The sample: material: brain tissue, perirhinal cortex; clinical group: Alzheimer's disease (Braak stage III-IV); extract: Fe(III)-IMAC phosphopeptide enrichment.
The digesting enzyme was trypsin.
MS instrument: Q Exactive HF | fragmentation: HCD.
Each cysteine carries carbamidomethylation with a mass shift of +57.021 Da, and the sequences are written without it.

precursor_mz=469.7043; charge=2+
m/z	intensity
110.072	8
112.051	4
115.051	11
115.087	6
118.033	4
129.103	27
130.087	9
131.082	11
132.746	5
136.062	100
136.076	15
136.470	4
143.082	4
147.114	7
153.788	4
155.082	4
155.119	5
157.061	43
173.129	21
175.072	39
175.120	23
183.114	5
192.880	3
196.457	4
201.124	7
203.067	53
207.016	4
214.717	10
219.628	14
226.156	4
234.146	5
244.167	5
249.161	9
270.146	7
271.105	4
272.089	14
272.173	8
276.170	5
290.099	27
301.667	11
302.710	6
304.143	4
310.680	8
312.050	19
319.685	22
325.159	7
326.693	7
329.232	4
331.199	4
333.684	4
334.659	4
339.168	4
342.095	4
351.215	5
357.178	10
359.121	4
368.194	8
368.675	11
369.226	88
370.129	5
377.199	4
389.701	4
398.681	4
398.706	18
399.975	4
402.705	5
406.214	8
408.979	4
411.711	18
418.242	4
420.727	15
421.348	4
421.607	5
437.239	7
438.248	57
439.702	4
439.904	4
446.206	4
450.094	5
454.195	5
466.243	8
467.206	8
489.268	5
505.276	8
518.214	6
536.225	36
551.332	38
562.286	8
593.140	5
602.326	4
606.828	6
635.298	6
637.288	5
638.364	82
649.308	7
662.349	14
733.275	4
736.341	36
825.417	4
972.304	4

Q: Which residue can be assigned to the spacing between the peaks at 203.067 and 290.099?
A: With a residue mass of 87.032, serine (S) matches the gap of 87.032.

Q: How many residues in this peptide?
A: A total of 8 residues.

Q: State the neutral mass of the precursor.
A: 937.394 Da, where the mass equals 2 times (m/z − 1.00728).

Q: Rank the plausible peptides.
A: {"SDSLS[+79.9663]PPR": "99%"}

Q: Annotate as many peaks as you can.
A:
173.129,internal-SL-CO
175.072,a_2
175.120,y_1
183.114,internal-SL-H2O
201.124,internal-SL
203.067,b_2
219.628,y_4-H3PO4++
272.089,b_3-H2O
272.173,y_2
276.170,y_5-H3PO4++
290.099,b_3
319.685,y_6-H3PO4++
325.159,y_5++
351.215,y_3-H2O
368.675,y_6++
369.226,y_3
377.199,y_7-H3PO4++
438.248,y_4-H3PO4
518.214,y_4-H2O
536.225,y_4
551.332,y_5-H3PO4
638.364,y_6-H3PO4
649.308,y_5
736.341,y_6

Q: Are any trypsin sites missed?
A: Missed sites: 0.

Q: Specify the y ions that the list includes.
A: y1, y2, y3, y4, y5 and y6.